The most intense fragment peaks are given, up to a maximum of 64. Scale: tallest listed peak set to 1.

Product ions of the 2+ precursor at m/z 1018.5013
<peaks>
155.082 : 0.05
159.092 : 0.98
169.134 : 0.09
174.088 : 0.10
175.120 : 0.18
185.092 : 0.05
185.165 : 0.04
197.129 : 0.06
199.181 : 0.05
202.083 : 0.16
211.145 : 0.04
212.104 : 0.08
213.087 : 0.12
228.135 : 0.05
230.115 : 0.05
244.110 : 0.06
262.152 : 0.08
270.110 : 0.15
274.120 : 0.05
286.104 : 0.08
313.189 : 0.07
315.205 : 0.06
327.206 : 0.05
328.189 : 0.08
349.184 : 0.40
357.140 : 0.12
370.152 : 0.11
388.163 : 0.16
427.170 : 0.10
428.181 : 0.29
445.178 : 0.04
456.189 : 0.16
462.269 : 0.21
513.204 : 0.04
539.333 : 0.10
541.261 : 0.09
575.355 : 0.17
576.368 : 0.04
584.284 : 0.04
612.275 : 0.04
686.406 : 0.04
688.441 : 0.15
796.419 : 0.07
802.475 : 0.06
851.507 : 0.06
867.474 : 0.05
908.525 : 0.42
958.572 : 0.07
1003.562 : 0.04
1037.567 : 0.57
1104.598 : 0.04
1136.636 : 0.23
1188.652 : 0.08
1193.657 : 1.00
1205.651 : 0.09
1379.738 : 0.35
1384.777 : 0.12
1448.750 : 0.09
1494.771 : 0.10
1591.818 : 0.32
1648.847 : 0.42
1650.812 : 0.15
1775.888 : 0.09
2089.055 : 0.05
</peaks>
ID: NSWGPDWGVEGYLLISSR
Confidence: 0.99
Calculated monoisotopic mass: 2034.9799 Da
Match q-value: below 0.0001
Protein: Cathepsin L like protein (catL-like, B5BSX3)
Protein's organism: Bombyx mori
Peak annotations: 1193.657 = y11, 159.092 = immonium W, 1037.567 = y9, 908.525 = y8, 1648.847 = y15, 349.184 = y3, 1379.738 = y12, 1591.818 = y14, 1136.636 = y10, 462.269 = y4, 175.120 = y1, 575.355 = y5, 202.083 = b2, 388.163 = b3, 456.189 = internal WGPD, 270.110 = internal GPD, 688.441 = y6, 213.087 = internal PD, 370.152 = b3-H2O, 427.170 = b4-H2O, 174.088 = a2, 1494.771 = y13, 262.152 = y2, 796.419 = y14++, 851.507 = y7, 244.110 = internal WG, 155.082 = internal GP, 185.092 = internal PD-CO, 274.120 = internal SW
Probable co-eluting peptide: LVDLFGWTTTGVTGQITAR [z=2] - 328.189 = b3, 1003.562 = y10, 1104.598 = y11, 1205.651 = y12, 1448.750 = b14

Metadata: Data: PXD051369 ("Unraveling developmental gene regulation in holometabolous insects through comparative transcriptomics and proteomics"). Sample organism: Bombyx mori. The sample: material: whole animal; time: pupa, day 3 post-pupation; stage: pupa. Protease: trypsin. Instrument: Orbitrap Exploris 480 (fragmentation by HCD).